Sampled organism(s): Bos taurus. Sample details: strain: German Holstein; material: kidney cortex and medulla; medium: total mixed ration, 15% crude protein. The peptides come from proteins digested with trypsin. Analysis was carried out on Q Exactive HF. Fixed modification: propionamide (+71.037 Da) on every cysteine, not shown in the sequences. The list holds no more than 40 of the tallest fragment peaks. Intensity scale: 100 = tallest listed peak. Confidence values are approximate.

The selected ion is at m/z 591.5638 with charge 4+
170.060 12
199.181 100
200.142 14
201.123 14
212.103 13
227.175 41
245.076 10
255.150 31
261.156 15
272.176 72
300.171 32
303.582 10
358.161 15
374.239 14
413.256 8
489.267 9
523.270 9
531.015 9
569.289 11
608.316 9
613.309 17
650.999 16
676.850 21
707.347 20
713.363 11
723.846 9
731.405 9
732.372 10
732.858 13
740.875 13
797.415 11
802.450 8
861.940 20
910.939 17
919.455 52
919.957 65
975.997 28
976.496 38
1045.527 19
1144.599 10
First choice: ILWLDEIQHAVNEANKDINK (very strong, 99%)
Precursor mass error: -0.9 ppm | Share of listed intensity explained: 81% | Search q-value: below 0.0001 | From protein: IQ motif containing GTPase activating protein 2 (IQGAP2, A0AAA9TLU6) | Position in protein: 519-538 | Order not fixed by the main ion series: N12-E13, N15-K16, N19-K20
Peak identities: 199.181 a2, 227.175 b2, 245.076 internal-DE, 261.156 y2, 272.176 internal-LW-28, 300.171 internal-LW, 358.161 internal-LDE, 374.239 y3, 413.256 b3, 489.267 y4, 523.270 y9^2, 608.316 y11^2, 613.309 y16^3, 650.999 y17^3, 676.850 y12^2, 731.405 y6, 732.372 y13-17^2, 740.875 y13^2, 797.415 y14^2, 802.450 y7, 861.940 y15^2, 910.939 y16-17^2, 919.455 y16^2, 919.957 y16^2 isotope, 975.997 y17^2, 976.496 y17^2 isotope, 1045.527 y9, 1144.599 y10